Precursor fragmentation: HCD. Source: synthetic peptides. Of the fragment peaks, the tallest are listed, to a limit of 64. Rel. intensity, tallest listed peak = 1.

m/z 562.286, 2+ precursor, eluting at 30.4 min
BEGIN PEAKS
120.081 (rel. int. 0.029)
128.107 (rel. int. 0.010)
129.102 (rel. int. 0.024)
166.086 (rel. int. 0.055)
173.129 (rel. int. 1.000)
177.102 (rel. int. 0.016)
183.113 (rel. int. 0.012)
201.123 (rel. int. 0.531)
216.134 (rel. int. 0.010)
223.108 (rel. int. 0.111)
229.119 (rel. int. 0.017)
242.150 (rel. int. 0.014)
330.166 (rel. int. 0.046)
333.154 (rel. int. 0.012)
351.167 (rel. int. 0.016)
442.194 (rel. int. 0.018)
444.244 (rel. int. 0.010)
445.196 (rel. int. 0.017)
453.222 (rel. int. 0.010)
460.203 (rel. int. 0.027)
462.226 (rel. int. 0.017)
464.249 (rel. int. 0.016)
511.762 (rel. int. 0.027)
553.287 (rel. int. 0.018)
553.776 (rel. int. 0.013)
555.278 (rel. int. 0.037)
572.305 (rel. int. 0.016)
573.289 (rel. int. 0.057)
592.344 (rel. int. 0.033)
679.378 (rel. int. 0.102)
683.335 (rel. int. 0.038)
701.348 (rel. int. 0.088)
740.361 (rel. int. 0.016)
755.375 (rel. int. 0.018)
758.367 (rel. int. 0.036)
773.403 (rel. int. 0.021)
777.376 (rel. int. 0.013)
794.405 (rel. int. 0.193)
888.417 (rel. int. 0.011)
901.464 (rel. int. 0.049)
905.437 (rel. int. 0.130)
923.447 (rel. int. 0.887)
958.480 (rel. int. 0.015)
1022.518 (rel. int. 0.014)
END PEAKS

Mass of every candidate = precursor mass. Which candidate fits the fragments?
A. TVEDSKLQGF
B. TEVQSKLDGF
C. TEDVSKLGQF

Selected: A, TVEDSKLQGF. Count of matched b and y ions: 17 for A, 8 for B and 10 for C.

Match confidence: 0.99
Peak labels:
mz,ion
120.081,imm. F
166.086,y(1)
173.129,a(2)
183.113,b(2)-H2O
201.123,b(2)
216.134,int(SK)
223.108,y(2)
229.119,int(VE)
242.150,int(LQ)
330.166,b(3)
333.154,y(3)-H2O
351.167,y(3)
444.244,int(DSKL)
445.196,b(4)
453.222,y(8)-H2O^2
460.203,int(EDSK)
462.226,y(8)^2
464.249,y(4)
511.762,y(9)^2
553.776,p-NH3^2
592.344,y(5)
679.378,y(6)
773.403,b(7)
777.376,y(7)-NH3
794.405,y(7)
901.464,b(8)
905.437,y(8)-H2O
923.447,y(8)
958.480,b(9)
1022.518,y(9)